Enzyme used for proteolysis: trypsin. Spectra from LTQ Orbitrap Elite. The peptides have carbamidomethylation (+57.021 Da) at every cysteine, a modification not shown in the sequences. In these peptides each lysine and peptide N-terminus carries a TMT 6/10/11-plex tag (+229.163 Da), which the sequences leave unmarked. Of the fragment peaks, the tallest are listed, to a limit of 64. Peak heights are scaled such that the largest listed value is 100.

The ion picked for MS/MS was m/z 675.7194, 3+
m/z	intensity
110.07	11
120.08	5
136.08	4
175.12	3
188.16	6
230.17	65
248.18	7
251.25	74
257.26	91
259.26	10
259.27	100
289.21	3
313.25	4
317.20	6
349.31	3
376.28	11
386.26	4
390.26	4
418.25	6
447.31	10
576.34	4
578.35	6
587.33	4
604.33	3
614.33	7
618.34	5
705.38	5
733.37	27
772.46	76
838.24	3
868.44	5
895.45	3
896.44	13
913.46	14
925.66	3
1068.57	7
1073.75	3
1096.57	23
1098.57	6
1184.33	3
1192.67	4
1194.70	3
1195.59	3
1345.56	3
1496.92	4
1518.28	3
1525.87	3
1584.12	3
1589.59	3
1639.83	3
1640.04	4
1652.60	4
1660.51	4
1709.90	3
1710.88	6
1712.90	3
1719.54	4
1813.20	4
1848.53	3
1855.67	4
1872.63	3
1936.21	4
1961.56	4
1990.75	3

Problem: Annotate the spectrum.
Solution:
| m/z | ion |
|---|---|
| 136.08 | imm Y |
| 230.17 | whole tag |
| 289.21 | a(1) |
| 317.20 | b(1) |
| 376.28 | y(1) |
| 390.26 | a(2) |
| 418.25 | b(2) |
| 447.31 | y(2) |
| 576.34 | a(3) |
| 578.35 | y(3) |
| 604.33 | b(3) |
| 618.34 | b(6)-H2O^2 |
| 705.38 | a(4) |
| 733.37 | b(4) |
| 772.46 | y(5) |
| 868.44 | a(5) |
| 896.44 | b(5) |

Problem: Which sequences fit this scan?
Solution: STWEYKPPMAK
Reliability: firm, 99%

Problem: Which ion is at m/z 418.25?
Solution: You are looking at b(2) at m/z 418.25, which corresponds to the first 2 residues (ST), charge 1+.